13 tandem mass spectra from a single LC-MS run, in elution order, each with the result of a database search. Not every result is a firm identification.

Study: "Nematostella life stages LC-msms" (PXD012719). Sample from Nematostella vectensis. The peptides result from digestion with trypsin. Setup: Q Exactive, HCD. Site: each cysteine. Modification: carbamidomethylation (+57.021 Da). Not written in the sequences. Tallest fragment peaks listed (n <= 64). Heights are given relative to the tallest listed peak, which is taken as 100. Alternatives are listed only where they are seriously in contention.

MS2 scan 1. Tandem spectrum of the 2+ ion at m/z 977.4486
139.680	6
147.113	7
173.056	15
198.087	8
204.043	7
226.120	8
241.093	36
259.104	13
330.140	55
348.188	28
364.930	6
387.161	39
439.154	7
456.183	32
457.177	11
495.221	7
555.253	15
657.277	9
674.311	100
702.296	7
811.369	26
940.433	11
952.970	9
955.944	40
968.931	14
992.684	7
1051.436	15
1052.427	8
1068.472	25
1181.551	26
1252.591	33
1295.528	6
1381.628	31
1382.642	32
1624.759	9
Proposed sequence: [+43.0058]-TNAGSVEAIQEHPNDSNK (0.90)
Calculated mass: 1952.8824 Da; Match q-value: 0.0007; Organism: Nematostella vectensis
Explained peaks: 147.113 = y1, 241.093 = b2-H2O, 259.104 = b2, 330.140 = b3, 348.188 = y3, 387.161 = b4, 456.183 = b5-H2O, 555.253 = b6-H2O, 657.277 = y6-NH3, 674.311 = y6, 702.296 = b7, 811.369 = y7, 968.931 = precursor-NH3²⁺, 1051.436 = y9-NH3, 1068.472 = y9, 1181.551 = y10, 1252.591 = y11, 1381.628 = y12, 1382.642 = y12 13C, 1624.759 = y15

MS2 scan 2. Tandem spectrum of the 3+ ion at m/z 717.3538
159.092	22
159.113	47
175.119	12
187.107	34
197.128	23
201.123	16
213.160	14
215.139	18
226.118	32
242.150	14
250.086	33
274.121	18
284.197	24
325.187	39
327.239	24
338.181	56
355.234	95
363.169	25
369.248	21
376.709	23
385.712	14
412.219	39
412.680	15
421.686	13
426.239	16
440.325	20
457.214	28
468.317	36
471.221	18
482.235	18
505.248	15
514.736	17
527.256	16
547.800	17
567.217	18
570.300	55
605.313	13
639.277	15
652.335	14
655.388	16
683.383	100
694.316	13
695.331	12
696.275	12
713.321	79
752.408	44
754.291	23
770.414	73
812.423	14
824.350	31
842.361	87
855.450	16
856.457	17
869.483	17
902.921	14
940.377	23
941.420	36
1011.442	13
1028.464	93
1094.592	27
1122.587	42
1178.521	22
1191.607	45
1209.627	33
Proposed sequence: RGDQLLSVN[-17.0265]GVSVEGENHEK (0.70); or none of these (0.30)
Explained peaks: 159.113 = internal SV-CO, 187.107 = internal SV, 201.123 = internal LS, 242.150 = internal QL, 355.234 = internal QLL, 376.709 = b7-H2O²⁺, 385.712 = b7²⁺, 412.680 = y7-H2O²⁺, 421.686 = y7²⁺, 426.239 = b8-H2O²⁺, 457.214 = b4, 471.221 = y8²⁺, 514.736 = y9²⁺, 527.256 = y4, 570.300 = b5, 605.313 = b12²⁺, 639.277 = y5-NH3, 655.388 = a6, 683.383 = b6, 713.321 = y6, 752.408 = b7-H2O, 770.414 = b7, 824.350 = y7-H2O, 842.361 = y7, 869.483 = b8, 1011.442 = y9-NH3, 1028.464 = y9, 1094.592 = a11, 1122.587 = b11, 1191.607 = b12-H2O, 1209.627 = b12

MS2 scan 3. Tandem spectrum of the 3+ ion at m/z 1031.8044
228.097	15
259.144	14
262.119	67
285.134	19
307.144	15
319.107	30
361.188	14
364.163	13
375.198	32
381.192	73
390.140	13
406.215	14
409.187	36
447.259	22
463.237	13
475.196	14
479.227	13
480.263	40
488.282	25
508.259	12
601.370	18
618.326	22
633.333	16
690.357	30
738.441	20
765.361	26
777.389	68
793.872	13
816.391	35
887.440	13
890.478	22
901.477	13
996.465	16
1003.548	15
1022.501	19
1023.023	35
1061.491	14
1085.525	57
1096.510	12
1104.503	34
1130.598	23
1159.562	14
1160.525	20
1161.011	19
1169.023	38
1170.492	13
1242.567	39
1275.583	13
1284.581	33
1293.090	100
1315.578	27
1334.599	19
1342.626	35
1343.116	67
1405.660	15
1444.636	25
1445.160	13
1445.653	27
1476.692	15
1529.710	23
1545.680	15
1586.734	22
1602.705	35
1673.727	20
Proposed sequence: GFGFVTFESENSADKACDTQYHLINNK with an M+1 precursor (0.99)
Calculated mass: 3091.3982 Da; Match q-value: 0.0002; Organism: Nematostella vectensis
Explained peaks: 262.119 = b3, 375.198 = y3, 381.192 = a4, 409.187 = b4, 475.196 = internal DKAC, 480.263 = a5, 488.282 = y4, 508.259 = b5, 601.370 = y5, 901.477 = y7, 996.465 = y17²⁺, 1104.503 = y19²⁺, 1130.598 = y9, 1160.525 = y20-NH3²⁺, 1169.023 = y20²⁺, 1242.567 = y21²⁺, 1284.581 = y22-NH3²⁺, 1293.090 = y22²⁺, 1342.626 = y23²⁺, 1405.660 = y11, 1476.692 = y12

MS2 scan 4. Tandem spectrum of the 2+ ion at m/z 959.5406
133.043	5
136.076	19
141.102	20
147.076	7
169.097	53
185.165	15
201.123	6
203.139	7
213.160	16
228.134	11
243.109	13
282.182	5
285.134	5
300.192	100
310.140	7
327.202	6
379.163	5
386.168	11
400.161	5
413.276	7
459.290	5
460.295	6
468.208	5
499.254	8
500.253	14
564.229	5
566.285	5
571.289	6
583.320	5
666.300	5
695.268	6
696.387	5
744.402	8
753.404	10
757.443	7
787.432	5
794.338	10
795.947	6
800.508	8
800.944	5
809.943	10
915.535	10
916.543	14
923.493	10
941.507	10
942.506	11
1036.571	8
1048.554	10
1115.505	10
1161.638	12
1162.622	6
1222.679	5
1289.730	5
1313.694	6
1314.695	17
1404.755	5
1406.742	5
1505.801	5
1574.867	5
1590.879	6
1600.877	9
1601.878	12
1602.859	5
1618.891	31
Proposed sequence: VLNQQLTNHIKDTLPAL (0.99)
Calculated mass: 1917.0684 Da; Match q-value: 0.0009; Organism: Nematostella vectensis
Explained peaks: 141.102 = internal PA-CO, 169.097 = internal PA, 185.165 = a2, 203.139 = y2, 213.160 = b2, 228.134 = internal LN, 243.109 = internal NQ, 282.182 = y3-H2O, 300.192 = y3, 327.202 = b3, 413.276 = y4, 583.320 = b5, 744.402 = b13-H2O²⁺, 753.404 = b13²⁺, 757.443 = y7, 787.432 = y14-H2O²⁺, 800.944 = b14-H2O²⁺, 809.943 = b14²⁺, 1048.554 = b9, 1161.638 = b10, 1222.679 = y11, 1289.730 = b11, 1404.755 = b12, 1505.801 = b13, 1574.867 = y14-NH3, 1600.877 = b14-H2O, 1601.878 = b14-NH3, 1618.891 = b14

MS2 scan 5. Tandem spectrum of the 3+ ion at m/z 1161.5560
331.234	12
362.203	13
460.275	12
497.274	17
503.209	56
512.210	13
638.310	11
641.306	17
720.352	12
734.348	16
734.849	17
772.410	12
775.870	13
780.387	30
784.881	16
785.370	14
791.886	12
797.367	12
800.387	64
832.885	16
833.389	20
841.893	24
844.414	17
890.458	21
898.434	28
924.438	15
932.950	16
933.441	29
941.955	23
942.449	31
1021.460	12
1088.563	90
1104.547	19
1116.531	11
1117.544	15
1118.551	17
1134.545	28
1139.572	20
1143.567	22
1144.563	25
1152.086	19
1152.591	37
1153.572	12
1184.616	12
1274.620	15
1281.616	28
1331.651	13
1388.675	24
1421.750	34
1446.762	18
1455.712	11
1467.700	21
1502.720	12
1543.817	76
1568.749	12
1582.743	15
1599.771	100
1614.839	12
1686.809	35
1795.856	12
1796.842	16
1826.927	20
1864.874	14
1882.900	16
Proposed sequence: FNGGGHLNHSIFWTNLSPNGGGEPTGELMEAIK with an M+1 precursor (0.99)
Calculated mass: 3480.6521 Da; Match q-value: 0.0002; Organism: Nematostella vectensis
Explained peaks: 331.234 = y3, 460.275 = y4, 512.210 = internal PNGGGE, 641.306 = b12²⁺, 734.348 = b13²⁺, 734.849 = b13²⁺ 13C, 775.870 = b14-H2O²⁺, 784.881 = b14²⁺, 791.886 = y16-NH3²⁺, 797.367 = b8, 800.387 = y16²⁺, 832.885 = b15-H2O²⁺, 833.389 = b15-NH3²⁺, 841.893 = b15²⁺, 890.458 = y8, 898.434 = b16²⁺, 932.950 = b17-H2O²⁺, 933.441 = b17-NH3²⁺, 941.955 = b17²⁺, 942.449 = b17²⁺ 13C, 1021.460 = b10, 1088.563 = y10, 1116.531 = b11-H2O, 1117.544 = b11-H2O 13C, 1118.551 = b11-H2O 13C2, 1134.545 = b11, 1274.620 = y12, 1281.616 = b12, 1331.651 = y13, 1388.675 = y14, 1467.700 = b13, 1502.720 = y15, 1568.749 = b14, 1582.743 = y16-NH3, 1599.771 = y16, 1686.809 = y17, 1795.856 = b16, 1864.874 = b17-H2O, 1882.900 = b17

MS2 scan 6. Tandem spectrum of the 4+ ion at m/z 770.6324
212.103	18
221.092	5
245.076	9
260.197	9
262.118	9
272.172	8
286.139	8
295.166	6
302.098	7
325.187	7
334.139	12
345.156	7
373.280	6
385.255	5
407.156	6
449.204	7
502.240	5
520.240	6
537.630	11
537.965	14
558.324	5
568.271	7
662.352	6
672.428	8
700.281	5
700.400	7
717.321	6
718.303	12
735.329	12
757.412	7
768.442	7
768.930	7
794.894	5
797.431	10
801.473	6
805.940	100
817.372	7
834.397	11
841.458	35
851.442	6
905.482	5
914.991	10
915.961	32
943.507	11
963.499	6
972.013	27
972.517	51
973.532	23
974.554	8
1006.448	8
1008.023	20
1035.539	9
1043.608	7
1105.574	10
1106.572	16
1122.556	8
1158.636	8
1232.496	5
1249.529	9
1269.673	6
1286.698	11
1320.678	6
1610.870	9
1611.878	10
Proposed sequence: YGIDATNVGDEGGFAPNIQDNKEGLELLK with an M+2 precursor (0.99)
Calculated mass: 3076.4989 Da; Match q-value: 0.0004; Organism: Nematostella vectensis
Explained peaks: 212.103 = internal PN, 221.092 = b2, 245.076 = internal DE, 260.197 = y2, 262.118 = internal GGF, 286.139 = internal GID, 302.098 = internal GDE, 325.187 = internal PNI, 373.280 = y3, 449.204 = b4, 520.240 = b5, 537.630 = y14³⁺, 537.965 = y14³⁺ 13C, 568.271 = internal PNIQD, 672.428 = y6, 700.400 = y12²⁺, 717.321 = b7-H2O, 718.303 = b7-NH3, 735.329 = b7, 757.412 = y13²⁺, 797.431 = y14-NH3²⁺, 801.473 = y7, 805.940 = y14²⁺, 817.372 = b8-NH3, 834.397 = b8, 841.458 = y15²⁺, 914.991 = y16²⁺, 943.507 = y17²⁺, 963.499 = y18-NH3²⁺, 972.013 = y18²⁺, 972.517 = y18²⁺ 13C, 1006.448 = b10, 1043.608 = y9, 1122.556 = y21²⁺, 1158.636 = y10, 1232.496 = b13-NH3, 1249.529 = b13, 1269.673 = y11-NH3, 1286.698 = y11, 1610.870 = y14, 1611.878 = y14 13C

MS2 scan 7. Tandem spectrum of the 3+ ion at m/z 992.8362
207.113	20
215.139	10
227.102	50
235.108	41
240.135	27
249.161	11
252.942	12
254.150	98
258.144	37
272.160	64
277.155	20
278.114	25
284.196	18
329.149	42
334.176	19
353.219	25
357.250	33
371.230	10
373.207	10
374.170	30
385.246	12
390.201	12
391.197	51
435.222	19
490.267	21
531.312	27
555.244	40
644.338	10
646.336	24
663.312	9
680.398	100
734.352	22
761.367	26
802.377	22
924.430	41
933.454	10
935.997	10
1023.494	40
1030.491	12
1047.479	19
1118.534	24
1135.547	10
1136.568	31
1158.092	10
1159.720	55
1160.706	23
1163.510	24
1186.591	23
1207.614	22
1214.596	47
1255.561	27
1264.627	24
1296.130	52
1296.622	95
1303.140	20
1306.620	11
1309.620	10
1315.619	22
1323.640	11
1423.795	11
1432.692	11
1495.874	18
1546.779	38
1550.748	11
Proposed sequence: LSAIYGGTYM[+15.9949]LDKPIEAIVYDDEGVVK with an M+1 precursor (0.90)
Calculated mass: 2974.4885 Da; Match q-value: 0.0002; Organism: Nematostella vectensis
Explained peaks: 254.150 = b3-H2O, 272.160 = b3, 278.114 = internal YGG, 284.196 = internal AIV, 334.176 = internal IYG, 357.250 = a4, 385.246 = b4, 391.197 = internal IYGG, 435.222 = internal SAIY, 531.312 = y5, 644.338 = b7-H2O, 646.336 = y6, 761.367 = y7, 924.430 = y8, 1023.494 = y9, 1136.568 = y10, 1186.591 = b11, 1207.614 = y11, 1214.596 = y22²⁺, 1296.130 = y23²⁺, 1296.622 = y23²⁺ 13C, 1546.779 = y14

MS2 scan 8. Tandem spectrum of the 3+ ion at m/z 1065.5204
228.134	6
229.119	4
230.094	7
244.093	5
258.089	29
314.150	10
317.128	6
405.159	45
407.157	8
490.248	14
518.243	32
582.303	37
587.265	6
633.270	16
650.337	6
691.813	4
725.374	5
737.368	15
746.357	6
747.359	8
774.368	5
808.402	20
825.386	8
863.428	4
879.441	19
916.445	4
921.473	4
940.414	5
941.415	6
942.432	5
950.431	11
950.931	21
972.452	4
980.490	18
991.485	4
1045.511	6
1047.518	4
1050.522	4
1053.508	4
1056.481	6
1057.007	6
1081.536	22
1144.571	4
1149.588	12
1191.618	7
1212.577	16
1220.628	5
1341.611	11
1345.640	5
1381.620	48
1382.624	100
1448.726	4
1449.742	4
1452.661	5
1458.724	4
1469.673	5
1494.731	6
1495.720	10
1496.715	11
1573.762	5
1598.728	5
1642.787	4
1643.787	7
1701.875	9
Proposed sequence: DIKEKLCYVALDFEQEMTTAASSSSLEK with an M+1 precursor (0.99)
Calculated mass: 3192.5206 Da; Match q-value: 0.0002; Organism: Nematostella vectensis
Explained peaks: 229.119 = b2, 650.337 = y6, 737.368 = y7, 808.402 = y8, 879.441 = y9, 980.490 = y10, 991.485 = b16²⁺, 1050.522 = b8, 1057.007 = b17²⁺, 1081.536 = y11, 1149.588 = b9, 1212.577 = y12, 1220.628 = b10, 1341.611 = y13, 1345.640 = y24-H2O²⁺, 1448.726 = b12, 1449.742 = b12 13C, 1452.661 = y14-NH3, 1469.673 = y14, 1598.728 = y15

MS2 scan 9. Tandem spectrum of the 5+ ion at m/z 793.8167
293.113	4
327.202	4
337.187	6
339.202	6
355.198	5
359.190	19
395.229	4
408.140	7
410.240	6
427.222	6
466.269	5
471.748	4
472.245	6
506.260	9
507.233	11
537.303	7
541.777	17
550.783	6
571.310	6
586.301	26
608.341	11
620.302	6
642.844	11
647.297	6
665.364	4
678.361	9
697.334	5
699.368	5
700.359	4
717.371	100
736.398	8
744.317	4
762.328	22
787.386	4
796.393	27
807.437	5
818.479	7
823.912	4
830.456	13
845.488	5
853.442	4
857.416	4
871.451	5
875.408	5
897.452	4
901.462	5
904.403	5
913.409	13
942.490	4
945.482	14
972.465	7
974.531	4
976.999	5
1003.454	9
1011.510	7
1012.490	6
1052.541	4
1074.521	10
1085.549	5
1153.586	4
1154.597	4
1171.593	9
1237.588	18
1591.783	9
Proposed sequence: ITAADVQTAASAALAAQPTPVAAAPIPGTVYEDIPLSNMR with an M+2 precursor (0.85); or none of these (0.15)
Calculated mass: 3962.0459 Da; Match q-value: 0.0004; Organism: Nematostella vectensis
Explained peaks: 293.113 = internal YE, 327.202 = internal AALA, 339.202 = b4-H2O, 355.198 = internal PGTV, 359.190 = y6²⁺, 395.229 = internal PTPV, 408.140 = internal YED, 410.240 = internal PVAAA, 466.269 = internal PTPVA, 472.245 = b5, 507.233 = y4, 537.303 = internal PTPVAA, 571.310 = b6, 699.368 = b7, 717.371 = y6, 787.386 = y14-H2O²⁺, 796.393 = y14²⁺, 830.456 = y7, 853.442 = b9-H2O, 871.451 = b9, 901.462 = y16²⁺, 942.490 = b10, 945.482 = y8, 1011.510 = b11-H2O, 1012.490 = b11-NH3, 1074.521 = y9, 1153.586 = b13-H2O, 1154.597 = b13-H2O 13C, 1171.593 = b13, 1237.588 = y10, 1591.783 = y14

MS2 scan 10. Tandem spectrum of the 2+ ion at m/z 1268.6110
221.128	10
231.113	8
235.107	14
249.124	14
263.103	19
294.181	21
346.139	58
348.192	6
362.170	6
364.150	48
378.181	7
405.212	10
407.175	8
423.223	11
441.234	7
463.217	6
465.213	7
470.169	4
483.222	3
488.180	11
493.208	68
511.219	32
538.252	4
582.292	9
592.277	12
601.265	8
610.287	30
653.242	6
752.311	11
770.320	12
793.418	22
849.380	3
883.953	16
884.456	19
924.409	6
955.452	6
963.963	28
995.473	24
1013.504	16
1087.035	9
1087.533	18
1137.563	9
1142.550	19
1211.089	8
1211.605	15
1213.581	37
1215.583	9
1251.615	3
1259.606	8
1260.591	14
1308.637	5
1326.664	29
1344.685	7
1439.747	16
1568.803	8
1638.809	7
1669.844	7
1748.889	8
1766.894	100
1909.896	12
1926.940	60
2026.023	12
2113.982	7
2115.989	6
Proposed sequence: DFTFVCPTEIIAFSDRVDEFK (0.99)
Calculated mass: 2535.1992 Da; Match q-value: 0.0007; Organism: Nematostella vectensis
Explained peaks: 221.128 = internal FT-CO, 231.113 = internal FT-H2O, 235.107 = a2, 249.124 = internal FT, 263.103 = b2, 294.181 = y2, 346.139 = b3-H2O, 348.192 = internal TFV, 364.150 = b3, 405.212 = y3-H2O, 407.175 = internal FVC, 423.223 = y3, 441.234 = internal PTEI, 483.222 = a4, 488.180 = internal CPTE, 493.208 = b4-H2O, 511.219 = b4, 538.252 = y4, 582.292 = a5, 592.277 = b5-H2O, 610.287 = b5, 752.311 = b6-H2O, 770.320 = b6, 793.418 = y6, 883.953 = y15²⁺, 884.456 = y15²⁺ 13C, 955.452 = y16-NH3²⁺, 963.963 = y16²⁺, 995.473 = y8, 1013.504 = y17²⁺, 1087.035 = y18²⁺, 1087.533 = y18²⁺ 13C, 1137.563 = y19²⁺, 1142.550 = y9, 1211.089 = y20²⁺, 1213.581 = y10, 1259.606 = precursor-H2O²⁺, 1308.637 = y11-H2O, 1326.664 = y11, 1439.747 = y12, 1568.803 = y13, 1669.844 = y14, 1748.889 = y15-H2O, 1766.894 = y15, 1909.896 = y16-NH3, 1926.940 = y16, 2026.023 = y17, 2113.982 = b18

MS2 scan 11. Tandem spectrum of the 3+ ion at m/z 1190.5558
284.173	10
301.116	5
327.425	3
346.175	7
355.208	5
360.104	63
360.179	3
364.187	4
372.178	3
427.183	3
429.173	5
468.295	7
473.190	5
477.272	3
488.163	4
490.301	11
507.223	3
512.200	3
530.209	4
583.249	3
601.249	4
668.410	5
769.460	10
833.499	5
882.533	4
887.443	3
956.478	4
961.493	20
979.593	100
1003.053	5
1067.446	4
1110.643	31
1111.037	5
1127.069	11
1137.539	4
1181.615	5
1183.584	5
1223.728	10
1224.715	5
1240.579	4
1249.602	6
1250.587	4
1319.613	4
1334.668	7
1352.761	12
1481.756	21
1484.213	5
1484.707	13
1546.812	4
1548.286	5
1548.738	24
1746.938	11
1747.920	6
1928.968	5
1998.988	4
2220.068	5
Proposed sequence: DDEIGAGDQGLMFGYATDETEELMPLTTVLAHK with an M+2 precursor (0.55); or DDEIGAGDQ[+0.9840]GLMFGYATDETEELMPLTTVLAHK with an M+1 precursor (0.45)
Organism: Nematostella vectensis
Explained peaks under the best match: 284.173 = y2, 301.116 = internal GDQ, 355.208 = y3, 360.104 = b3, 372.178 = internal EEL, 468.295 = y4, 473.190 = b4, 490.301 = y9²⁺, 512.200 = b5-H2O, 530.209 = b5, 601.249 = b6, 668.410 = y6, 769.460 = y7, 882.533 = y8, 979.593 = y9, 1110.643 = y10, 1183.584 = y21²⁺, 1223.728 = y11, 1240.579 = y22-NH3²⁺, 1352.761 = y12, 1484.213 = y27²⁺, 1484.707 = y27²⁺ 13C, 1998.988 = y18

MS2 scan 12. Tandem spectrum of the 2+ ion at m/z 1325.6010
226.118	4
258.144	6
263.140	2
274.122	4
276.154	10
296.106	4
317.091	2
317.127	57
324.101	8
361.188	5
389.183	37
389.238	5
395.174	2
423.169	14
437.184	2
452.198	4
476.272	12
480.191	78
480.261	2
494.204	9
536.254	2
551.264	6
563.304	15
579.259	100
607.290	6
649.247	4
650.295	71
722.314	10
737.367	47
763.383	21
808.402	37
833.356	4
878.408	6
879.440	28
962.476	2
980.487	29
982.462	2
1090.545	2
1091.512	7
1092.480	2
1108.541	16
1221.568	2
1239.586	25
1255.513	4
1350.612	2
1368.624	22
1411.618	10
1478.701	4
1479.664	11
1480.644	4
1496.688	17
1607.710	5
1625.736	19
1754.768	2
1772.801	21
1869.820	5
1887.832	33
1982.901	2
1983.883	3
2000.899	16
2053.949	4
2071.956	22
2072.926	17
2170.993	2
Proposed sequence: [+43.0058]-LCYVALDFEQEMQTAASSSSIEK (0.45); or [+43.0058]-LCYVALDFEQEMQTAASSSSLEK (0.45)
Explained peaks under the best match: 258.144 = y2-H2O, 263.140 = internal YV, 276.154 = y2, 296.106 = internal CY-CO, 317.127 = b2, 324.101 = internal CY, 389.238 = y3, 423.169 = internal CYV, 452.198 = a3, 476.272 = y4, 480.191 = b3, 494.204 = internal CYVA, 551.264 = a4, 563.304 = y5, 579.259 = b4, 650.295 = b5, 737.367 = y7, 763.383 = b6, 808.402 = y8, 878.408 = b7, 879.440 = y9, 962.476 = y10-H2O, 980.487 = y10, 1090.545 = y11-H2O, 1091.512 = y11-NH3, 1108.541 = y11, 1221.568 = y12-H2O, 1239.586 = y12, 1350.612 = y13-H2O, 1368.624 = y13, 1411.618 = b11, 1479.664 = y14-NH3, 1496.688 = y14, 1607.710 = y15-H2O, 1625.736 = y15, 1772.801 = y16, 1869.820 = y17-H2O, 1887.832 = y17, 2053.949 = y19-H2O, 2071.956 = y19, 2170.993 = y20

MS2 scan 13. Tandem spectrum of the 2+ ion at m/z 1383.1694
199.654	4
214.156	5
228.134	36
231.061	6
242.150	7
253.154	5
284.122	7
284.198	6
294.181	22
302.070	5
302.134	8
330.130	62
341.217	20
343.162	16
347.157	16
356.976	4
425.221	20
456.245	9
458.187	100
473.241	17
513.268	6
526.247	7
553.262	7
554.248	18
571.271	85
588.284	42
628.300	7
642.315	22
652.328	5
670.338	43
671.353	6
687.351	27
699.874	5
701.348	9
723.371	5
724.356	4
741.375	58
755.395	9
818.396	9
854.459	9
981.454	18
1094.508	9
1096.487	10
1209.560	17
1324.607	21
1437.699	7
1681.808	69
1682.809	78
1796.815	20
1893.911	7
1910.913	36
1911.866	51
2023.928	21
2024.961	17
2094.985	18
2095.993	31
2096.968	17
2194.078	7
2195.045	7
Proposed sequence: DDVQIVAINDPFIDLDYMVYMFK with an M+1 precursor (0.80); or DDVQIVAIN[+0.9840]DPFIDLDYMVYMFK (0.15)
Organism: Nematostella vectensis
Explained peaks under the best match: 214.156 = internal QI-CO, 228.134 = internal VQ, 231.061 = b2, 242.150 = internal QI, 284.198 = internal IVA, 294.181 = y2, 302.134 = a3, 330.130 = b3, 341.217 = internal VQI, 343.162 = internal DVQ, 425.221 = y3, 456.245 = internal DVQI, 458.187 = b4, 473.241 = internal DPFI, 553.262 = b5-H2O, 554.248 = b5-NH3, 571.271 = b5, 588.284 = y4, 652.328 = b6-H2O, 670.338 = b6, 687.351 = y5, 701.348 = internal PFIDLD, 723.371 = b7-H2O, 724.356 = b7-NH3, 741.375 = b7, 818.396 = y6, 854.459 = b8, 981.454 = y7, 1096.487 = y8, 1209.560 = y9, 1324.607 = y10, 1437.699 = y11, 1681.808 = y13, 1682.809 = y13 13C, 1796.815 = y14, 2023.928 = y16, 2094.985 = y17, 2095.993 = y17 13C, 2194.078 = y18